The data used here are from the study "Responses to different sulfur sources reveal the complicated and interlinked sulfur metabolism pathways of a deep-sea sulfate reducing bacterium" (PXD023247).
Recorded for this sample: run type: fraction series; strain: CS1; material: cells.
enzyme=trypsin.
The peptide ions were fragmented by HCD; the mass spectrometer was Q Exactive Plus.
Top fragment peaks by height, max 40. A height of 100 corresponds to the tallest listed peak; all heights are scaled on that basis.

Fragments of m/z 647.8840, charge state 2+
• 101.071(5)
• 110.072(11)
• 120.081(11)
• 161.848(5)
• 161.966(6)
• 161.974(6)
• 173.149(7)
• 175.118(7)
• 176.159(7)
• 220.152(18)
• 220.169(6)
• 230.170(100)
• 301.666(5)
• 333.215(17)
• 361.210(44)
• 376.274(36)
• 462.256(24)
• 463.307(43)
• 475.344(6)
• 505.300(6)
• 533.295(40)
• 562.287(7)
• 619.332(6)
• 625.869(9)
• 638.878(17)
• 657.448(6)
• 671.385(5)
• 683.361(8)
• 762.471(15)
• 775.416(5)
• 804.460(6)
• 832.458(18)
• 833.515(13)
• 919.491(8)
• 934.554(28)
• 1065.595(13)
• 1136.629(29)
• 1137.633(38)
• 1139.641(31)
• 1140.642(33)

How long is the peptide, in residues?
Length: 7 residues.

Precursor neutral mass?
1293.753 Da, which is the difference m/z − 1.00728 multiplied by 2.

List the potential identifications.
1. [TMT6plex]-MTALWSK[TMT6plex] [98%]

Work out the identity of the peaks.
tag ion 230.170
a1 333.215
b1 361.210
y1 376.274
b2 462.256
y2 463.307
a3 505.300
b3 533.295
parent-H2O++ 638.878
y4 762.471
a5 804.460
b5 832.458
y5 833.515
b6 919.491
y6 934.554

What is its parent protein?
Methyl-accepting transducer domain-containing protein (E8L03_04810, A0ABX6NE01), residues 90 to 96 (other genes whose proteins hold it: 1).

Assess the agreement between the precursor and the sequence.
Calculated m/z: 647.8833; error: +1.1 ppm.

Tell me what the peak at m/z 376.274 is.
The signal at m/z 376.274 is annotated y1: the last residue (K), charge 1+.